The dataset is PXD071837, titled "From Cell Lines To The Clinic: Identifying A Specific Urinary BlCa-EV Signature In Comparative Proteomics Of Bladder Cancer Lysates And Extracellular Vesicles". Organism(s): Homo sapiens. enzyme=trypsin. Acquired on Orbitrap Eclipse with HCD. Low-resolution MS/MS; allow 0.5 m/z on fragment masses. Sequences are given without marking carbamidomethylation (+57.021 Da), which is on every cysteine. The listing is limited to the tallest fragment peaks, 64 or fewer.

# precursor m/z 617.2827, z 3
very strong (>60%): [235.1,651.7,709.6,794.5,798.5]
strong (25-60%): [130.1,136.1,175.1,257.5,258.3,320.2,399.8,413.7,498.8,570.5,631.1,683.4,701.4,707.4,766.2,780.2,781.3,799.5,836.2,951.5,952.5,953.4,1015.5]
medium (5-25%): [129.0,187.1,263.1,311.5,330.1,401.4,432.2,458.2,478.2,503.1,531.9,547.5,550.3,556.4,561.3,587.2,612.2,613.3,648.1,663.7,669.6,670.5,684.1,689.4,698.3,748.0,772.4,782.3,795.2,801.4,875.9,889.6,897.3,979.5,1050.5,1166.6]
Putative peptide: VYGIDSSNTNTHGAEER - high
Calculated monoisotopic mass: 1848.8238 Da
Cleavages seen: 8 of 16
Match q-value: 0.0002
Source protein: Probable methyltransferase-like protein 25 (METTL25, Q8N6Q8)
Residues: 200-216
Protein's organism: Homo sapiens
Observed mass: 1848.826 Da
Residues whose order the peaks leave open: I4-D5, S6-N8, T9-T11, G13-E16
Peak assignments: imm(Y) = 136.1 | y1 = 175.1 | a2 = 235.1 | b2 = 263.1 | b3 = 320.2 | y5 = 561.3 | y12²⁺ = 651.7 | y6 = 698.3 | y13²⁺ or b14²⁺ = 709.6 | y14²⁺ = 766.2 | y15²⁺ = 794.5 | b8 = 836.2 | y16²⁺ = 875.9